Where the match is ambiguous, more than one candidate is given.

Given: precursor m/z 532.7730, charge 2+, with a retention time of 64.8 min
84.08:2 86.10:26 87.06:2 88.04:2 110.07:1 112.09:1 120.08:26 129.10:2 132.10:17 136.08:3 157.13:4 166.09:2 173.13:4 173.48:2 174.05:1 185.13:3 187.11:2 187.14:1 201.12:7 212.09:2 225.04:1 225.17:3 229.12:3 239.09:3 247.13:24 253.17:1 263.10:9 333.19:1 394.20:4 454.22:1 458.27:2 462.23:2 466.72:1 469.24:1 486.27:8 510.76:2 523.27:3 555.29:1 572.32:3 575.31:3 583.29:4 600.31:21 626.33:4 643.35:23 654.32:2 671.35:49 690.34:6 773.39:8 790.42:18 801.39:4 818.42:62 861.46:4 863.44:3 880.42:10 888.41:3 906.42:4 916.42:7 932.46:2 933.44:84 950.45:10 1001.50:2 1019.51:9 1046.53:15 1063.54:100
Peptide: RLSENAFDL
Estimated confidence: 99%
Chemical formula: C46H73N13O16
Monoisotopic mass: 1063.5298 Da
Mass error: +1.5 ppm
Intensity explained: 65%
Source protein: Protein SON (SON, P18583)
Position in protein: 2236-2244
Species: Homo sapiens
Order not fixed by the main ion series: R1-E4
Ion assignments:
84.08 2 ?
86.10 26 imm L/I
87.06 2 imm N
88.04 2 imm D
110.07 1 ?
112.09 1 imm R-NH3
120.08 26 imm F
129.10 2 ?
132.10 17 y1
136.08 3 ?
157.13 4 ?
166.09 2 ?
173.13 4 LS-CO internal
173.48 2 ?
174.05 1 ?
185.13 3 ?
187.11 2 ?
187.14 1 ?
201.12 7 LS internal
212.09 2 ?
225.04 1 ?
225.17 3 ?
229.12 3 y2-H2O
239.09 3 ?
247.13 24 y2
253.17 1 b2-NH3
263.10 9 FD internal
333.19 1 ?
394.20 4 y3
454.22 1 ?
458.27 2 a4
462.23 2 ?
466.72 1 ?
469.24 1 b4-NH3
486.27 8 b4
510.76 2 ?
523.27 3 ?
555.29 1 ?
572.32 3 a5
575.31 3 ?
583.29 4 b5-NH3
600.31 21 b5
626.33 4 ?
643.35 23 a6
654.32 2 b6-NH3
671.35 49 b6
690.34 6 ?
773.39 8 ?
790.42 18 a7
801.39 4 b7-NH3
818.42 62 b7
861.46 4 ?
863.44 3 ?
880.42 10 ?
888.41 3 ?
906.42 4 ?
916.42 7 b8-NH3
932.46 2 ?
933.44 84 b8
950.45 10 ?
1001.50 2 ?
1019.51 9 ?
1046.53 15 ?
1063.54 100 ?

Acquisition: Sample from Homo sapiens. Sample details: run type: fraction series; strain: SK-N-MC expressing HLA-A*02:01; material: cells; health: Ewing sarcoma; treatment: untreated; extract: HLA class I peptides (bb7.2 immunoprecipitation); fraction: 3. Protease: none. Acquisition instrument: Orbitrap Fusion.